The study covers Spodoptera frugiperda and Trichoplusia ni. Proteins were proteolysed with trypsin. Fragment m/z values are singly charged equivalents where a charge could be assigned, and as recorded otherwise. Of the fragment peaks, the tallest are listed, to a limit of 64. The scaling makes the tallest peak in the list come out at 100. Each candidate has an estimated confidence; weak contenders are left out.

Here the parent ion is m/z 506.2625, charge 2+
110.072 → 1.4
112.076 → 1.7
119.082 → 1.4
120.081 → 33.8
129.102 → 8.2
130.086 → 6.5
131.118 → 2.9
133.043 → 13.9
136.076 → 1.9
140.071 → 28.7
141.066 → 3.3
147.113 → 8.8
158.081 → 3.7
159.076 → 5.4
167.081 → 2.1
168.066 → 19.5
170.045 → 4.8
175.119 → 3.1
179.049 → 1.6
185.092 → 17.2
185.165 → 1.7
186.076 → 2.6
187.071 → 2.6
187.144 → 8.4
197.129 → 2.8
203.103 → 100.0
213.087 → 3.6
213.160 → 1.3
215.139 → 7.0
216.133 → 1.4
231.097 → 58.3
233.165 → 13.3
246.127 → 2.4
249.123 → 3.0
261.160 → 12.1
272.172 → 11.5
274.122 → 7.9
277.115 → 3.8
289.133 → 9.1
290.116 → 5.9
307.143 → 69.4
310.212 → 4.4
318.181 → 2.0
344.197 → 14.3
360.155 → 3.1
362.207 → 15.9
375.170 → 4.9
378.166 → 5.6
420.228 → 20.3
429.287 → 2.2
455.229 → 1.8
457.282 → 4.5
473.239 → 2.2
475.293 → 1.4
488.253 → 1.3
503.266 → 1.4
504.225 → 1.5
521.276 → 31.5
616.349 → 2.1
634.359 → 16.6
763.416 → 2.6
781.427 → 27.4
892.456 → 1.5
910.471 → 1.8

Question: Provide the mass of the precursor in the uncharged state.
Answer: 1010.510 Da [(m/z − 1.00728) × 2].

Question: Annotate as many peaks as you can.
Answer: 147.113 y1; 307.143 y2; 420.228 y3; 521.276 y4; 634.359 y5; 781.427 y6; 910.471 y7; 231.097 b2; 378.166 b3; 129.102 y1-H2O; 130.086 y1-NH3; 289.133 y2-H2O; 290.116 y2-NH3; 503.266 y4-H2O; 616.349 y5-H2O; 763.416 y6-H2O; 892.456 y7-H2O; 213.087 b2-H2O; 360.155 b3-H2O; 473.239 b4-H2O; 203.103 a2; 187.144 int LT-CO; 197.129 int LT-H2O; 215.139 int LT; 233.165 int FL-CO; 246.127 int LC(+57.02)-CO; 261.160 int FL; 274.122 int LC(+57.02); 344.197 int FLT-H2O; 362.207 int FLT; 375.170 int TLC(+57.02); 475.293 int FLTL; 488.253 int LTLC(+57.02); 120.081 immonium F; 133.043 immonium C(cam)

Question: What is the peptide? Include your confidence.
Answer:
- TEFLTLC(+57.02)K: 0.99

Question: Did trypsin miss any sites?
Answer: Count: 0.

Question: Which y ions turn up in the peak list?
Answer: y1, y2, y3, y4, y5, y6 and y7.

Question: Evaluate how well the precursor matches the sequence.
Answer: Error -0.2 ppm vs. calculated m/z 506.2626.